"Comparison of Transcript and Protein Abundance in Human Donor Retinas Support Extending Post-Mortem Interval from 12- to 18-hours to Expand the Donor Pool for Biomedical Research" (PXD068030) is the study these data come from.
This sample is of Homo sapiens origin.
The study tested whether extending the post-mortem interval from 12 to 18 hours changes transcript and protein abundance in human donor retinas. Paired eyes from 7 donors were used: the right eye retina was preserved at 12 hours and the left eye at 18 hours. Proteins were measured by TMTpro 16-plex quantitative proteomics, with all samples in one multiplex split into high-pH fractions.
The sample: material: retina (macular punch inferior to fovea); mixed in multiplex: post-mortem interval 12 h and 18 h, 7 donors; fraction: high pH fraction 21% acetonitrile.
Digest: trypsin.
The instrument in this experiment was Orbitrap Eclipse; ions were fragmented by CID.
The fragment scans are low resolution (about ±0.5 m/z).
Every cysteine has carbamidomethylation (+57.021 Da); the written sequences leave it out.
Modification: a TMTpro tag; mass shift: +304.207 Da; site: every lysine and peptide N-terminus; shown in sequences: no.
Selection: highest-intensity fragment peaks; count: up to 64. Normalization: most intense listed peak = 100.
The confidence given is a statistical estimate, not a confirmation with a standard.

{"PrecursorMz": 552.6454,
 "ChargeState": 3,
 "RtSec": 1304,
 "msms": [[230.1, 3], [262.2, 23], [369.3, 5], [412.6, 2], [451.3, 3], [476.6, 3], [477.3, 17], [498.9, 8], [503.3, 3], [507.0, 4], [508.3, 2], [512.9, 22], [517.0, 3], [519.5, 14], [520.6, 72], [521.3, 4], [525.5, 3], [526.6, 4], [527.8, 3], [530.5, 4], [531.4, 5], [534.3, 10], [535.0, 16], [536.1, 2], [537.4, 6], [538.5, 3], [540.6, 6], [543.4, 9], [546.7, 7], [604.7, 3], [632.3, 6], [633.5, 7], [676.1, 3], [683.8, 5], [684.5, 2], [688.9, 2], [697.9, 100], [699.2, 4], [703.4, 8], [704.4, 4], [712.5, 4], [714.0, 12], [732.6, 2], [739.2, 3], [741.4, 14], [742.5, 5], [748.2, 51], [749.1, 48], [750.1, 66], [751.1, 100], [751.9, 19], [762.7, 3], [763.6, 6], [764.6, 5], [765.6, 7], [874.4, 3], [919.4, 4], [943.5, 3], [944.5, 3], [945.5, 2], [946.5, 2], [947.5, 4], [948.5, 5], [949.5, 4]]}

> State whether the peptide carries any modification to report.
No modifications to list.

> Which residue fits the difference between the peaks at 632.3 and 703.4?
The gap comes to 71.1. The residue that fits is alanine (A), residue mass 71.0.

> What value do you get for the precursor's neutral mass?
Mass (neutral) 1654.914 Da, computed as (m/z − 1.00728) × 3.

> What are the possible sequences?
{"KSEAPSGESR": "near certain"}

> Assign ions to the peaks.
mz,ion
262.2,y2
477.3,b3++
512.9,b4++
535.0,y5
536.1,y5 M+1
632.3,y6
633.5,b7++
697.9,b8++
703.4,y7
704.4,y7 M+1
741.4,b9++
919.4,y9

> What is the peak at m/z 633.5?
m/z: 633.5 | Ion: b7++ | Description: the first 7 residues (KSEAPSG), charge 2+